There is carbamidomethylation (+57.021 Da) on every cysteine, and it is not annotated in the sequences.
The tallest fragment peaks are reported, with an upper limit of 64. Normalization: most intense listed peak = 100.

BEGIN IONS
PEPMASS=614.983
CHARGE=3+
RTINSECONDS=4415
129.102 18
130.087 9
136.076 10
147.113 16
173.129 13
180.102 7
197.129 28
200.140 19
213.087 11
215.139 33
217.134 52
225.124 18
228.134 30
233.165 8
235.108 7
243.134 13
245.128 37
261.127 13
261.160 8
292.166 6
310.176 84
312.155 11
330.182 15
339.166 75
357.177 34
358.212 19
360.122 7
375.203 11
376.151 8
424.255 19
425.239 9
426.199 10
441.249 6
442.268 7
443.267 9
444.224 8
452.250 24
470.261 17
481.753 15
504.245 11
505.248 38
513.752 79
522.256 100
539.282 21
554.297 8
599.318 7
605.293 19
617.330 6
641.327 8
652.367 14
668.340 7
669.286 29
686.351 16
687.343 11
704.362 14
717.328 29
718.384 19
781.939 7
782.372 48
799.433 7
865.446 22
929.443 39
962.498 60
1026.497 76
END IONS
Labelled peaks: 147.113: y1 +K | 310.176: y2 +Y | 522.256: y4 +PD | 669.286: y5 +M(ox) | 782.372: y6 +L | 929.443: y7 +F | 1026.497: y8 +P | 513.752: y8²⁺ | 687.343: y11²⁺ +FSL | 243.134: b2 +EL | 357.177: b3 +N | 470.261: b4 +L | 617.330: b5 +F | 704.362: b6 +S | 129.102: y1-H2O | 130.087: y1-NH3 | 292.166: y2-H2O | 504.245: y4-H2O | 865.446: y7-CH4SO | 962.498: y8-CH4SO | 481.753: y8-CH4SO²⁺ | 605.293: y10-NH3²⁺ | 225.124: b2-H2O | 339.166: b3-H2O | 452.250: b4-H2O | 599.318: b5-H2O | 686.351: b6-H2O | 799.433: b7-H2O | 215.139: a2 | 442.268: a4 | 200.140: internal LN-CO | 213.087: internal PD | 217.134: internal PF-CO | 228.134: internal LN | 233.165: internal LF-CO | 235.108: internal FS | 245.128: internal PF | 261.127: internal LM(ox) | 261.160: internal LF | 358.212: internal LPF | 360.122: internal M(ox)PD | 375.203: internal NLF | 376.151: internal PDY | 505.248: internal PFLM(ox) | 717.328: internal PFLM(ox)PD | 136.076: Y immonium
Peptide: ELNLFSLPFLM(ox)PDYK 0.99
Mods: oxidation on M11; Calculated monoisotopic mass: 1841.9274 Da; Share of listed intensity explained: 85%; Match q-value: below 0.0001; Source protein: DctP family TRAP transporter solute-binding subunit (H16_A1328, Q0KC03); Residues: 107-121; Measured neutral mass: 1841.927 Da

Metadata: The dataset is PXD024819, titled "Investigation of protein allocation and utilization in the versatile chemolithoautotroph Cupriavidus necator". Sample origin: Cupriavidus necator H16. The study asks how the chemolithoautotroph Cupriavidus necator H16 allocates its proteome across growth conditions. Cells were grown in chemostats limited by fructose, formate, succinate or ammonium, with the dilution (growth) rate raised stepwise from 0.05 to 0.25 per hour. Steady-state proteomes were quantified label-free and used to constrain a resource balance analysis model. Sample conditions: strain: H16 (DSM 428); genome: GCA_000009285.2; material: whole cells; setting: chemostat steady state; medium: minimal medium, ammonium limitation (fructose carbon source); dilution rate: 0.20 per hour. Cleavage enzyme: trypsin. Acquisition details: instrument Q Exactive HF, fragmentation HCD.